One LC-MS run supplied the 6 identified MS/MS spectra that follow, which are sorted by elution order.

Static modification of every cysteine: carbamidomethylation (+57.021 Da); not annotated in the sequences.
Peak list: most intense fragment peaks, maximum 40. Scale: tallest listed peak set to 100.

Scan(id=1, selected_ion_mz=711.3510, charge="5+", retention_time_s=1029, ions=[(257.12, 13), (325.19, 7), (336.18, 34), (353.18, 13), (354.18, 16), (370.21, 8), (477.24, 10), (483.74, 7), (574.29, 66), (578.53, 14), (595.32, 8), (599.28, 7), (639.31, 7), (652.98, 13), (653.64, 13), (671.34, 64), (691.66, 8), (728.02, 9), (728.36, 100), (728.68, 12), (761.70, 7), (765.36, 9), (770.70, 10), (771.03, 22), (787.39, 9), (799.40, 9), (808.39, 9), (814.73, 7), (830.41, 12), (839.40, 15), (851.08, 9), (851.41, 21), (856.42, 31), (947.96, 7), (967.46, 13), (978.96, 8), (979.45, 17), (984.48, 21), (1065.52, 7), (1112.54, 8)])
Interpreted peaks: y4 at 477.24, y5 +P at 574.29, y6 +P at 671.34, y6²⁺ at 336.18, y7 +G at 728.36, y8 +Q at 856.42, y9 +Q at 984.48, y10 +Q at 1112.54, b2 +QQ at 257.12, b3 +I at 370.21, y8-NH3 at 839.40, y9-NH3 at 967.46, y9-H2O²⁺ at 483.74, b3-NH3 at 353.18, b16-H2O²⁺ at 978.96, b16-NH3²⁺ at 979.45, PQQ internal at 354.18, PQQLQ internal at 595.32
Call: QQIM[+15.9949]QQHPYGQQRPTHPQQLQQQGPPSQSR (strong, 90%)
Theoretical neutral mass: 3551.7189 Da | Bond coverage: 9 of 29 | Precursor neutral mass: 3551.719 Da

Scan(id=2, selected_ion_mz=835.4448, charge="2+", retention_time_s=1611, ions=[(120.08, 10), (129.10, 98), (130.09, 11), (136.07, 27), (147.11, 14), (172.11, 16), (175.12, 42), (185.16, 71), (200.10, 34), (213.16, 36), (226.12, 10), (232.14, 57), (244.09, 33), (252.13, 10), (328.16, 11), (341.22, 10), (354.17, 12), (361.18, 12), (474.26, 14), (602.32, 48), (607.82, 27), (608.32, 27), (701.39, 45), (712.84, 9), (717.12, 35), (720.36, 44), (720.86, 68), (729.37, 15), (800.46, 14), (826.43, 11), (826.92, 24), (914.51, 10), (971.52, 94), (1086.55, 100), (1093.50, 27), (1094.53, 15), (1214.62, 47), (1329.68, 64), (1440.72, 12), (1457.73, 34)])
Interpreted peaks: y1 +R at 175.12, y2 +G at 232.14, y3 +E at 361.18, y4 +L at 474.26, y5 +Q at 602.32, y6 +V at 701.39, y7 +V at 800.46, y8 +N at 914.51, y9 +G at 971.52, y10 +D at 1086.55, y11²⁺ +K at 607.82, y12 +D at 1329.68, y13 +Q at 1457.73, y13²⁺ at 729.37, b2 +VI at 213.16, b3 +Q at 341.22, y13-H2O²⁺ at 720.36, y13-NH3²⁺ at 720.86, a2 at 185.16, p-NH3²⁺ at 826.92, QD internal at 244.09, y11²⁺ iso1 at 608.32
Call: VIQDKDGNVVQLEGR (very strong, 99%)
Theoretical neutral mass: 1668.8795 Da | Bond coverage: 13 of 14 | Precursor neutral mass: 1668.875 Da

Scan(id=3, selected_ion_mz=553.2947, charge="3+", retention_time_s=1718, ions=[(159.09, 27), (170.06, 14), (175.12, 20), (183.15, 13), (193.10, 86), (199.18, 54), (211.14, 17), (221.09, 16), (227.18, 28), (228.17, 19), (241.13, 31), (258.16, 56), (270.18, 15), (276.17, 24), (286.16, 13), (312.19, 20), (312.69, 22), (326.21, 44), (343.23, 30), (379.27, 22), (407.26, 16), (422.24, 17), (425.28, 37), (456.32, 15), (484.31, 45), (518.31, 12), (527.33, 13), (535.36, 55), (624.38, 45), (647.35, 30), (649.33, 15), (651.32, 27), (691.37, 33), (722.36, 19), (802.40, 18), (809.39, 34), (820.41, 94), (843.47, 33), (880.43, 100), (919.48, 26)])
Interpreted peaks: y1 +R at 175.12, y5 at 527.33, y6 +P at 624.38, y6²⁺ at 312.69, b5 at 649.33
Call: RIESYQEGAPAAIPR (strong, 90%)
Theoretical neutral mass: 1656.8584 Da | Bond coverage: 4 of 14 | Precursor neutral mass: 1656.862 Da

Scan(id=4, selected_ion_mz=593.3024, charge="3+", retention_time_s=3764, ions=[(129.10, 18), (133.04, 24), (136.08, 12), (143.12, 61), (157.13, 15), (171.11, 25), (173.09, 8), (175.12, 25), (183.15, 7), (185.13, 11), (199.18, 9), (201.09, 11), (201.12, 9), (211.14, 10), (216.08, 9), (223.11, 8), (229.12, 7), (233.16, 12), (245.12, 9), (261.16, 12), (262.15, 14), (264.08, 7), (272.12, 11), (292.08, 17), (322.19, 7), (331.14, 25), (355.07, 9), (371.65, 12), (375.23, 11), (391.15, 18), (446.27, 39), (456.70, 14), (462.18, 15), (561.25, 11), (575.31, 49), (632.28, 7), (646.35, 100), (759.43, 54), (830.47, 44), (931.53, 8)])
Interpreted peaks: y1 +R at 175.12, y2 +S at 262.15, y3 +L at 375.23, y4 +A at 446.27, y5 +E at 575.31, y6 +A at 646.35, y7 +I at 759.43, y8 +A at 830.47, y9 +T at 931.53, b2 +AV at 171.11, b3 +C at 331.14, b4 +M at 462.18, b5 +V at 561.25, b6 +A at 632.28, y2-NH3 at 245.12, a2 at 143.12, AI-CO internal at 157.13, TA internal at 173.09, AI internal at 185.13, AE internal at 201.09, LS internal at 201.12, CM-CO internal at 264.08, AEA internal at 272.12, CM internal at 292.08, VCM internal at 391.15, immonium C(cam) at 133.04
Call: AVCMVANTTAIAEALSR (very strong, 99%)
Theoretical neutral mass: 1776.8862 Da | Bond coverage: 14 of 16 | Precursor neutral mass: 1776.885 Da

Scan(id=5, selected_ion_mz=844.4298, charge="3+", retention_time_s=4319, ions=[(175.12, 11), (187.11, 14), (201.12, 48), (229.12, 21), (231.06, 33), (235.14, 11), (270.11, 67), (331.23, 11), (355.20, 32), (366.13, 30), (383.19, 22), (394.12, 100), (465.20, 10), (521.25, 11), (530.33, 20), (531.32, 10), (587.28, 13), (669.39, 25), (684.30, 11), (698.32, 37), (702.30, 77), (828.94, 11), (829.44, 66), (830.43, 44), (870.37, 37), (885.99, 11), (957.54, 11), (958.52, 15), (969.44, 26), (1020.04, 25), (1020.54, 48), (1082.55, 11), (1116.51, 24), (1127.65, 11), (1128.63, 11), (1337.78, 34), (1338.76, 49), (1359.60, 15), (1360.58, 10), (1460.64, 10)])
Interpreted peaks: y3 +ALK at 331.23, y5 +AQ at 530.33, y8 +PSD at 829.44, y9 +K at 957.54, y11 +GL at 1127.65, y13 +PL at 1337.78, y13²⁺ at 669.39, y16²⁺ +GFD at 828.94, y20²⁺ at 1020.04, b2 +DD at 231.06, b3 +Y at 394.12, a3 at 366.13, PGD internal at 270.11, PGDI internal at 383.19, PGDIGF internal at 587.28, y20²⁺ iso1 at 1020.54
Call: DDYVPGDIGFDPLGLKPSDAQALK (strong, 90%)
Theoretical neutral mass: 2530.2591 Da | Bond coverage: 10 of 23 | Precursor neutral mass: 2530.268 Da

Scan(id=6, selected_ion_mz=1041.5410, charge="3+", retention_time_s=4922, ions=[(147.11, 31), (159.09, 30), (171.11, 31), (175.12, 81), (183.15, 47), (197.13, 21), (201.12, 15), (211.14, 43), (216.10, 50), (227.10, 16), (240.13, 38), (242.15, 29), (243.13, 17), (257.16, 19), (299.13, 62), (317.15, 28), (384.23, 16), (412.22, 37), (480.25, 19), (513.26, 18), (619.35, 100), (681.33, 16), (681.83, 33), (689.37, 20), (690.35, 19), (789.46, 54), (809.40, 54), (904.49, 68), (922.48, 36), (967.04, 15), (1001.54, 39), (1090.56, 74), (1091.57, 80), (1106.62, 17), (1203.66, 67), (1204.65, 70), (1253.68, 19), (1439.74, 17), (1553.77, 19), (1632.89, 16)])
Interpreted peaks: y1 +R at 175.12, y5 at 619.35, y7 +AV at 789.46, y8 +D at 904.49, y9 +W at 1090.56, y10 +L at 1203.66, b2 +QK at 257.16, b2-NH3 at 240.13, b14-NH3²⁺ at 681.33, immonium W at 159.09, y9 iso1 at 1091.57
Call: QKPTPQQEAAGGNAILESVLWDAVPAYLR (strong, 90%)
Theoretical neutral mass: 3121.6196 Da | Bond coverage: 7 of 28 | Precursor neutral mass: 3121.601 Da

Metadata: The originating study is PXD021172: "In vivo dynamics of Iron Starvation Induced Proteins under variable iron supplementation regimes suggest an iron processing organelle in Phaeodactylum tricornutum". The origin of the sample is Phaeodactylum tricornutum. Sample details: material: cells. Proteins were proteolysed with trypsin. The instrument in this experiment was Q Exactive Plus.